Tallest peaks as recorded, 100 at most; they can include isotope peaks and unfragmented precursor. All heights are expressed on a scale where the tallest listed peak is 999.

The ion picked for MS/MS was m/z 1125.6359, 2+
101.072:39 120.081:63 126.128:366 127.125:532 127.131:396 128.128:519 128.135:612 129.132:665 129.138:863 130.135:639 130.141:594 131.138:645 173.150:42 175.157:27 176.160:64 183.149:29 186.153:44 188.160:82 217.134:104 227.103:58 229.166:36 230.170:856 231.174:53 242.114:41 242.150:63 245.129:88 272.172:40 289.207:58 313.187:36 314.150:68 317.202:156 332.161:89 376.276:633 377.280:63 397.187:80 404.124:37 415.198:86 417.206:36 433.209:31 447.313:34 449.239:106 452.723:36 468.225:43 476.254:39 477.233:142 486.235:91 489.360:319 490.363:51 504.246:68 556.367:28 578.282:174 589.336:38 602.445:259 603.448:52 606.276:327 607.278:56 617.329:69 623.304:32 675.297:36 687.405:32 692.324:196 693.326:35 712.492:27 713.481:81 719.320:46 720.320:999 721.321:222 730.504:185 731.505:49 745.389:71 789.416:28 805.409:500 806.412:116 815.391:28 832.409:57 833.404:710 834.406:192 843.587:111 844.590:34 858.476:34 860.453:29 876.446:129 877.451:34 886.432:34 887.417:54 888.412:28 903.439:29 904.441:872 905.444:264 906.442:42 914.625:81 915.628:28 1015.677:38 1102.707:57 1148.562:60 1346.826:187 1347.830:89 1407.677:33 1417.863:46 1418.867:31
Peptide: [TMT6plex]-SC[Carbamidomethyl]ENLAPFSTALQLLK[TMT6plex] - very strong, 99%
Molecular formula: C95[13C]8H170N22[15N]2O29S | Calculated monoisotopic mass: 2249.2495 Da | Backbone bonds with an ion: 14 of 15 | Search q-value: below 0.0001 | Protein match: Aminoacyl tRNA synthase complex-interacting multifunctional protein 2 (Aimp2, Q8R010) | Organism: Mus musculus
Peak annotations:
mz,ion
101.072,imm(Q)
120.081,imm(F)
126.128,reporter
127.125,reporter
127.131,reporter
128.128,reporter
128.135,reporter
129.132,reporter
129.138,reporter
130.135,reporter
130.141,reporter
131.138,reporter
217.134,int. PF-CO
230.170,whole tag
231.174,whole tag isotope
242.150,int. LQ
245.129,int. PF
289.207,a1
313.187,int. ALQ
314.150,int. PFS-H2O
317.202,b1
332.161,int. PFS
376.276,y1
377.280,y1 isotope
404.124,int. C[Carbamidomethyl]EN
433.209,int. PFST
449.239,a2
477.233,b2
489.360,y2
490.363,y2 isotope
504.246,int. PFSTA
578.282,a3
602.445,y3
603.448,y3 isotope
606.276,b3
607.278,b3 isotope
617.329,int. PFSTAL
692.324,a4
693.326,a4 isotope
712.492,y4-H2O
713.481,y4-NH3
720.320,b4
721.321,b4 isotope
730.504,y4
731.505,y4 isotope
805.409,a5
806.412,a5 isotope
815.391,b5-H2O
833.404,b5
834.406,b5 isotope
843.587,y5
844.590,y5 isotope
876.446,a6
877.451,a6 isotope
886.432,b6-H2O
887.417,b6-NH3
888.412,b6-NH3 isotope
904.441,b6
905.444,b6 isotope
906.442,b6 2nd isotope
914.625,y6
915.628,y6 isotope
1015.677,y7
1102.707,y8
1148.562,b8
1346.826,y10
1347.830,y10 isotope
1407.677,b11
1417.863,y11
1418.867,y11 isotope

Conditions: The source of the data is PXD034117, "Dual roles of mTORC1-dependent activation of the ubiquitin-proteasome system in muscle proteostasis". In terms of species, the sample is from Mus musculus. The sample: material: skeletal muscle. Peptides were produced with trypsin as the protease. Mass spectrometer: Q Exactive HF.